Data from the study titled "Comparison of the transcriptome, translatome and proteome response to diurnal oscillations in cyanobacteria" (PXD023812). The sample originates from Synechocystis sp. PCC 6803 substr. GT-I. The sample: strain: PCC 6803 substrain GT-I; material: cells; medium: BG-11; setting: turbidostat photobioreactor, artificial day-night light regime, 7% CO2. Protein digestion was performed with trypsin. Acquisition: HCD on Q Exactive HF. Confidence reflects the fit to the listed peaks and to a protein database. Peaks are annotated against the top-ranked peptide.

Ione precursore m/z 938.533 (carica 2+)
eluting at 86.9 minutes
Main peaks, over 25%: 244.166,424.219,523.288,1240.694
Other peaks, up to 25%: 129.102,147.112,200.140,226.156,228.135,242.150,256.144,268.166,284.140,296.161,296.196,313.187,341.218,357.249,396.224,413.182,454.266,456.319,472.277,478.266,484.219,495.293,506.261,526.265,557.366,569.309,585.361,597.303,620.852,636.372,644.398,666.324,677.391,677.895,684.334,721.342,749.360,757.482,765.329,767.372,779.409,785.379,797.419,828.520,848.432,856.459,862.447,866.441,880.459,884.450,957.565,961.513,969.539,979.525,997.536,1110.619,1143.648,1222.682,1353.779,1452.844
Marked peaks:
| m/z | ion |
|---|---|
| 147.112 | y1 |
| 244.166 | y2 |
| 357.249 | y3 |
| 456.319 | y4 |
| 557.366 | y5 |
| 644.398 | y6 |
| 757.482 | y7 |
| 828.520 | y8 |
| 957.565 | y9 |
| 1143.648 | y10 |
| 1240.694 | y11 |
| 620.852 | y11(2+) |
| 1353.779 | y12 |
| 677.391 | y12(2+) |
| 1452.844 | y13 |
| 296.161 | b3 |
| 424.219 | b4 |
| 523.288 | b5 |
| 636.372 | b6 |
| 129.102 | y1-H2O |
| 226.156 | y2-H2O |
| 1222.682 | y11-H2O |
| 506.261 | b5-NH3 |
| 268.166 | a3 |
| 396.224 | a4 |
| 495.293 | a5 |
| 200.140 | int(QV-CO) |
| 228.135 | int(QV) |
| 242.150 | int(LQ) |
| 256.144 | int(PW-CO) |
| 284.140 | int(PW) |
| 313.187 | int(ALQ) |
| 341.218 | int(LQV) |
| 413.182 | int(PWE) |
| 484.219 | int(PWEA) |
| 526.265 | int(LPWE) |
| 597.303 | int(PWEAL) |
| 684.334 | int(PWEALS) |
| 677.895 | y12(2+) iso1 |
Candidate: (pyro)-QALQVLPWEALSTVIPK (0.99)
Mods: cyclisation to pyroglutamate on the N-terminus; Chemical formula: C89H142N20O24; Intensity explained: 84%; Bonds covered: 14 of 16; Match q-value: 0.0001; Protein: Shikimate dehydrogenase (NADP(+)) (aroE, P74591); Organism: Synechocystis sp.; Measured neutral mass: 1875.051 Da; Residues the ladder does not order: Q1-L3